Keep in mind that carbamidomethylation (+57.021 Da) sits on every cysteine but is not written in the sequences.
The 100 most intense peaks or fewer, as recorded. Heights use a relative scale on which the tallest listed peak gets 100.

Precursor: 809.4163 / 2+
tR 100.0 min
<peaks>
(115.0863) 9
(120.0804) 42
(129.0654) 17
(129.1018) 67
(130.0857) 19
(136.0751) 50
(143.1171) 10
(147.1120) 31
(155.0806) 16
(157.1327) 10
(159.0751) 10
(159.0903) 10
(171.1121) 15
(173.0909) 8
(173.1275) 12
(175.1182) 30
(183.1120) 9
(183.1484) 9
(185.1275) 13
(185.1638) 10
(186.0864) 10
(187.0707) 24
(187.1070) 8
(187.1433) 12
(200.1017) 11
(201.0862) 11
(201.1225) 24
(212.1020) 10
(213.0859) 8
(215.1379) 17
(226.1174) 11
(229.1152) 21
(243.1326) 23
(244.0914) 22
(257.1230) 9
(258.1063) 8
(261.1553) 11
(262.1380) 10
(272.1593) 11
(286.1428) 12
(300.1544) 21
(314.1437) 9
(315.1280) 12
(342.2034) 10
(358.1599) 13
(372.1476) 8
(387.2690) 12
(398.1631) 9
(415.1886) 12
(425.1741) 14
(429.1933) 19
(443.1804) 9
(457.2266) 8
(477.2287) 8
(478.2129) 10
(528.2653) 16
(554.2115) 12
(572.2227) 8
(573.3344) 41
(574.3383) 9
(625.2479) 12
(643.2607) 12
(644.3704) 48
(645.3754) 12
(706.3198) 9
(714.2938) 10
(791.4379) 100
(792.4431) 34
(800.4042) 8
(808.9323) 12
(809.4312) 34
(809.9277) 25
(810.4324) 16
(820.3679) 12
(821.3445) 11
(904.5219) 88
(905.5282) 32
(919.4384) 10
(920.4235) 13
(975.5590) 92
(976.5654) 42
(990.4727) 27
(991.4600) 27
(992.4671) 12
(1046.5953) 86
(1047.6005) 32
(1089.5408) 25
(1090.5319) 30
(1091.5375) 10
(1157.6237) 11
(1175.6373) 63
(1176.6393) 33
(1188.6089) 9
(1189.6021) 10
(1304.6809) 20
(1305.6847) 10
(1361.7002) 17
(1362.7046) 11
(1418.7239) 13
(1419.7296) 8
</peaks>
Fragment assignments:
mz,ion
120.0804,imm. F
129.0654,b_2
157.1327,int. AL-CO
159.0751,int. GE-CO
173.0909,int. EA-CO
175.1182,y_1
185.1275,int. AL
186.0864,int. GAG
187.0707,int. GE
200.1017,b_3
201.0862,int. EA
215.1379,int. EL-CO
243.1326,int. EL
244.0914,int. GGE
257.1230,b_4
258.1063,int. AGE
300.1544,int. GEL
314.1437,b_5
315.1280,int. AGGE
342.2034,int. ELV
387.2690,y_3
425.1741,b_6-H2O
572.2227,b_7
573.3344,y_5
574.3383,y_5 iso1
643.2607,b_8
644.3704,y_6
645.3754,y_6 iso1
791.4379,y_7
792.4431,y_7 iso1
800.4042,prec-H2O++
904.5219,y_8
905.5282,y_8 iso1
975.5590,y_9
976.5654,y_9 iso1
1046.5953,y_10
1047.6005,y_10 iso1
1157.6237,y_11-H2O
1175.6373,y_11
1176.6393,y_11 iso1
1304.6809,y_12
1305.6847,y_12 iso1
1361.7002,y_13
1362.7046,y_13 iso1
1418.7239,y_14
1419.7296,y_14 iso1
Best match: AGAGGEEAALFAGELVR
Chance of being right: 98%
Not ruled out: none in contention
Modified residues: none
Elemental formula: C70H112N20O24
Calculated monoisotopic mass: 1616.8158 Da
Mass error: +1.4 ppm
Matched intensity: 58%
Bond coverage: 13 of 16
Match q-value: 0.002

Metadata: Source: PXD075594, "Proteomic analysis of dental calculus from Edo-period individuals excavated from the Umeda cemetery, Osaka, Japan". Recorded for this sample: organism: Homo sapiens; material: dental calculus (archaeological). Protease used: trypsin. Spectra were recorded on Q Exactive Plus using HCD fragmentation.